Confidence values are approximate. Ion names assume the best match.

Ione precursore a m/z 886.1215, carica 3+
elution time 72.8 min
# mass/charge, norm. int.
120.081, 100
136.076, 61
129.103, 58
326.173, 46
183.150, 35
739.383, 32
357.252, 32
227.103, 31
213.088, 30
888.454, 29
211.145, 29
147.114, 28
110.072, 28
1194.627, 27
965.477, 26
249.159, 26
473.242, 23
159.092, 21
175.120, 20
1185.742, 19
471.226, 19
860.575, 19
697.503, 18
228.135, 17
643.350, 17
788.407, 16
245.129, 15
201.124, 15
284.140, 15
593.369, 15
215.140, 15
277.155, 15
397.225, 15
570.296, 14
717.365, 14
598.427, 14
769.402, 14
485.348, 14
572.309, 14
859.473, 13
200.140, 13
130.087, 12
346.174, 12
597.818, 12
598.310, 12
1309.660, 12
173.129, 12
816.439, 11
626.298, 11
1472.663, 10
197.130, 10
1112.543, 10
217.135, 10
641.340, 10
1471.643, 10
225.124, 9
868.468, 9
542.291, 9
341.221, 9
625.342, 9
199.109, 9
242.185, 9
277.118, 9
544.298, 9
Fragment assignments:
147.11: y1 +K
357.25: y3 +PI
485.35: y4 +K
598.43: y5 +L
697.50: y6 +V
860.58: y7 +Y
1185.74: y10 +PDL
593.37: y10 2+
211.15: b2 +IP
397.23: b3 +W
625.34: b5 +ID
739.38: b6 +N
965.48: b8 +PE
1112.54: b9 +F
1471.64: b12 +EDD
129.10: y1-H2O
130.09: y1-NH3
242.19: y2-H2O
183.15: a2
199.11: PE-CO internal
213.09: DP internal
227.10: PE internal
249.16: LY-CO internal
277.12: EF internal
277.16: LY internal
284.14: PW internal
326.17: PDL internal
626.30: PWIDN internal
120.08: immonium F
136.08: immonium Y
159.09: immonium W
Candidate: IPWIDNPEFEDDPDLYVLKPIK, 0.98
Formula: C126H186N26O37
Calculated mass: 2655.3472 Da
Error: -1.7 ppm
Explained intensity: 62%
Observed mass: 2655.343 Da
Stretches of unproven order: I1-P2, I4-D5, P7-E8, E10-D12, P13-L15, P20-I21

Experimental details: Proteins were cut into peptides with trypsin. Precursors were fragmented using HCD.